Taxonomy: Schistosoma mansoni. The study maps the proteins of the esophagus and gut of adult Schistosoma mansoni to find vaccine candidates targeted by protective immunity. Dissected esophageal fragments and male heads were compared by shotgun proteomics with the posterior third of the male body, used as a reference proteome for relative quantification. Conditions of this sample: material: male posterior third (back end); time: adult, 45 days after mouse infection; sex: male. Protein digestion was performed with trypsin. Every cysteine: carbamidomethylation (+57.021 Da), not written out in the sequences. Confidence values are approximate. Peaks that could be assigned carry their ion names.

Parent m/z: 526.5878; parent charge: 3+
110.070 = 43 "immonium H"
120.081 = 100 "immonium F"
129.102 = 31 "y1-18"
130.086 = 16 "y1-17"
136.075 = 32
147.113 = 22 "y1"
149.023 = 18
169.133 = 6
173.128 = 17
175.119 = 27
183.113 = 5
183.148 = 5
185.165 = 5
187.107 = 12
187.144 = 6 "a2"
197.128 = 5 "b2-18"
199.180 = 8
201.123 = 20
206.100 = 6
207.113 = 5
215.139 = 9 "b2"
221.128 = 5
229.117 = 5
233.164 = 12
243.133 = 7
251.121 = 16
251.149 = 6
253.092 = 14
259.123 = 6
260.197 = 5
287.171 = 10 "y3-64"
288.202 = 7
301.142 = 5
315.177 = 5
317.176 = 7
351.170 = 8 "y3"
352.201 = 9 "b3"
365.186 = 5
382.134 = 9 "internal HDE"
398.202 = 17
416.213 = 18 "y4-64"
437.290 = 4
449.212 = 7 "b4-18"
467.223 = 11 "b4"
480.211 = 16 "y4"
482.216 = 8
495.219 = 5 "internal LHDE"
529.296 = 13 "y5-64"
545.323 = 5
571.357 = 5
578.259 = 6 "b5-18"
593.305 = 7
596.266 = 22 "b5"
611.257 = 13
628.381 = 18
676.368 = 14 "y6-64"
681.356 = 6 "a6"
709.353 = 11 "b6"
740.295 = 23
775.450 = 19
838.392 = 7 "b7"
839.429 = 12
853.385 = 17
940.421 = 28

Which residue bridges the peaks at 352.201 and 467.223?
Taking the difference yields 115.022, in agreement with aspartate (D), residue mass 115.027.

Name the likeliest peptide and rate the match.
TLHDELEFIEGM[Oxidation]K
How sure: 99%

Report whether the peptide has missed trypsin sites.
Count: 0.

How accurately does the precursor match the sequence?
The m/z should be 526.5887 in theory, so the error is -1.7 ppm.

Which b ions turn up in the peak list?
b2, b3, b4, b5, b6 and b7.

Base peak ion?
Peak at m/z 120.081, assigned immonium F: the immonium ion of phenylalanine.